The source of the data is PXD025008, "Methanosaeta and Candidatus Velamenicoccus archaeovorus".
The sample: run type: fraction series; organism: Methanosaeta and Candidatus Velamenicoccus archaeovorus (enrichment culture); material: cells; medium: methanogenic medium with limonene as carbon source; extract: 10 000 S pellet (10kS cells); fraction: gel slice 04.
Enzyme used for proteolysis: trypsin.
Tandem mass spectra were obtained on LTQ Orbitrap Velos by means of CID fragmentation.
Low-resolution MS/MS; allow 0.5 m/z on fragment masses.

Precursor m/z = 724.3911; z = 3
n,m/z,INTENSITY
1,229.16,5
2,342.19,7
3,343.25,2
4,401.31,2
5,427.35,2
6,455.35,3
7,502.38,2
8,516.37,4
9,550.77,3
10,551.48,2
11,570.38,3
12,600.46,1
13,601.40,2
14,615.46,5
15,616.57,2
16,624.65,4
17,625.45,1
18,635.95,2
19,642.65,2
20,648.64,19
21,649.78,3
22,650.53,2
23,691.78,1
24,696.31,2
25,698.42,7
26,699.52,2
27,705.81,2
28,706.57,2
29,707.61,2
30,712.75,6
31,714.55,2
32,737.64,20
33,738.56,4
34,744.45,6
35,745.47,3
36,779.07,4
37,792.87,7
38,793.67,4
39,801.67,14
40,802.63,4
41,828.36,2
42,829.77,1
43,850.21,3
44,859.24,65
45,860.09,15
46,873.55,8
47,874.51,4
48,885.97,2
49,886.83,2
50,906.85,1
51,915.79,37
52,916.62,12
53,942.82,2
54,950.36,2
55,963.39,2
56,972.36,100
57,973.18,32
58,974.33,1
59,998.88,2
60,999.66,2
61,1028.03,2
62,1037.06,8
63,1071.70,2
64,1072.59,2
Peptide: VELIDQPEFKVEEVDLLR (0.99)
Calculated monoisotopic mass: 2170.1522 Da; Precursor mass error: -0.3 ppm; Share of listed intensity explained: 69%; Bonds covered: 11 of 17; Order taken from the database: V1-E2, P7-F9, K10-V11, L16-R18
Explained peaks: b2 at 229.16; b3 at 342.19; a4 at 427.35; b4 at 455.35; y4 at 516.37; y9++ at 550.77; b5 at 570.38; y5 at 615.46; y5 M+1 at 616.57; y16+++ at 648.64; b6 at 698.42; b6 M+1 at 699.52; y12++ at 737.64; y6 at 744.45; y6 M+1 at 745.47; b13++ at 779.07; y13++ at 801.67; y14++ at 859.24; y7 at 873.55; y7 M+1 at 874.51; b15++ at 885.97; y15++ at 915.79; y16++ at 972.36; b9 at 1071.70; b9 M+1 at 1072.59